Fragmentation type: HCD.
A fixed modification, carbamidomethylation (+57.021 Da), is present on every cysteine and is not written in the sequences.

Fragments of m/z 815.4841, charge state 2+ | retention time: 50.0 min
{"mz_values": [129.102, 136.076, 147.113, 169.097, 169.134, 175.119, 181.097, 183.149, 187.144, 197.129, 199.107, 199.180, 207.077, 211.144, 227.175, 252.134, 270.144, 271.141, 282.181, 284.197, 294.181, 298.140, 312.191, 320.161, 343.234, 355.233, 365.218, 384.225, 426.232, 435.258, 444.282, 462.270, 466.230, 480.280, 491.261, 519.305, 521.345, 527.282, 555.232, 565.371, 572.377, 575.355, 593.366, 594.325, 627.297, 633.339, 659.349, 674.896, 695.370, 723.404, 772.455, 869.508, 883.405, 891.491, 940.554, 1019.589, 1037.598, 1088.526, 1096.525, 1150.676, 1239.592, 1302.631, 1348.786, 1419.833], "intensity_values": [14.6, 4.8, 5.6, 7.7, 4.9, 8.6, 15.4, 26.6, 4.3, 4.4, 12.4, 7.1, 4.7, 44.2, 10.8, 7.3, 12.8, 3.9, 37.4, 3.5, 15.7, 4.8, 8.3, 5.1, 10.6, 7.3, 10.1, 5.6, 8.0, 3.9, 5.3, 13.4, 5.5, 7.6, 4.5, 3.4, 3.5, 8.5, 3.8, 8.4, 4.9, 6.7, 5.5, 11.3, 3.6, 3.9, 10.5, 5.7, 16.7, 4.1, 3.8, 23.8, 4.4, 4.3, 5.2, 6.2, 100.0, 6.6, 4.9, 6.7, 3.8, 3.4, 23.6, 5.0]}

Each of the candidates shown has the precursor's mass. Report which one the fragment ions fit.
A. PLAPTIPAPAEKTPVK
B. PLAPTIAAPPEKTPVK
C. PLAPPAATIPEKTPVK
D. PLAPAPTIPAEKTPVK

A
Count of matched b and y ions: 18 for A, 14 for B, 9 for C and 12 for D.

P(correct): 99%
Fragment matches:
129.102 y1-H2O
147.113 y1
169.097 internal AP
169.134 internal PV-CO
181.097 internal PT-H2O
183.149 a2
197.129 internal PV
199.107 internal PT
211.144 b2
252.134 internal APT-H2O
270.144 internal APT
282.181 b3
294.181 internal PTI-H2O
298.140 internal PAE
312.191 internal PTI
343.234 y3
426.232 internal PAEK
435.258 y8++
444.282 y4
462.270 b5-H2O
466.230 internal PAPAE
480.280 b5
519.305 y10++
527.282 internal PAEKT
565.371 a6
572.377 y5
575.355 b6-H2O
593.366 b6
594.325 internal PAPAEK
674.896 y13++
772.455 y7
869.508 y8
940.554 y9
1019.589 y10-H2O
1037.598 y10
1150.676 y11
1348.786 y13
1419.833 y14